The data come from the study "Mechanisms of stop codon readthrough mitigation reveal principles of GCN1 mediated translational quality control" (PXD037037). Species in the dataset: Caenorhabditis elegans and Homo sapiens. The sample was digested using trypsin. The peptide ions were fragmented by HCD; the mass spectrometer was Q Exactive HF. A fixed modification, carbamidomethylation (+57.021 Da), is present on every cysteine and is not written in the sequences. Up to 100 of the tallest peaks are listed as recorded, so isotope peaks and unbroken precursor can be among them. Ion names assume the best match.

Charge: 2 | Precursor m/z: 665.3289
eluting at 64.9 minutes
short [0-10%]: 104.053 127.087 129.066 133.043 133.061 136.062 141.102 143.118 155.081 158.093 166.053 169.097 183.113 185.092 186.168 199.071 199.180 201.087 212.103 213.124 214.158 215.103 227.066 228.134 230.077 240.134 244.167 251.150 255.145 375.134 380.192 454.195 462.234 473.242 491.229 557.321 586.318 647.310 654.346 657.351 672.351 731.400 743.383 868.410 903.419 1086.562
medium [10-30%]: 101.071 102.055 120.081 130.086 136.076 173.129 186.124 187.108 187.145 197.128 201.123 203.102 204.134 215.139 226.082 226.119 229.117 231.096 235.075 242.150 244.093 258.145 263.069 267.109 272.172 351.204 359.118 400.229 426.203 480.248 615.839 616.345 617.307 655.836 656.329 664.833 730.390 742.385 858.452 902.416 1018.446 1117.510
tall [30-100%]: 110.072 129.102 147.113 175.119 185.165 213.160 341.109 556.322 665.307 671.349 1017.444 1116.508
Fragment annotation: y1 +K (147.11) | y2 +G (204.13) | y3 +F (351.20) | y4 +E (480.25) | y5 +H (617.31) | y6 +I (730.39) | y7 +Q (858.45) | y9 +DL (1086.56) | b2 +EN (244.09) | b3 +D (359.12) | y1-H2O (129.10) | y1-NH3 (130.09) | y2-H2O (186.12) | y2-NH3 (187.11) | y4-H2O (462.23) | b2-H2O (226.08) | b2-NH3 (227.07) | b3-H2O (341.11) | b4-H2O (454.20) | a1 (102.06) | p-H2O(2+) (656.33) | IHE internal (380.19) | immonium Q (101.07) | immonium H (110.07) | immonium F (120.08) | y6 M+1 (731.40)
Best candidate: ENDLQIHEFGK (confidence 99%)
Mods: none | Formula: C58H88N16O20 | Calculated mass: 1328.6361 Da | Precursor mass error: +5.4 ppm | Source protein: Periodic tryptophan protein 2 homolog (F55F8.3, P91341) | Location: 116-126 | Measured neutral mass: 1328.643 Da | Order not shown by the fragments: E1-N2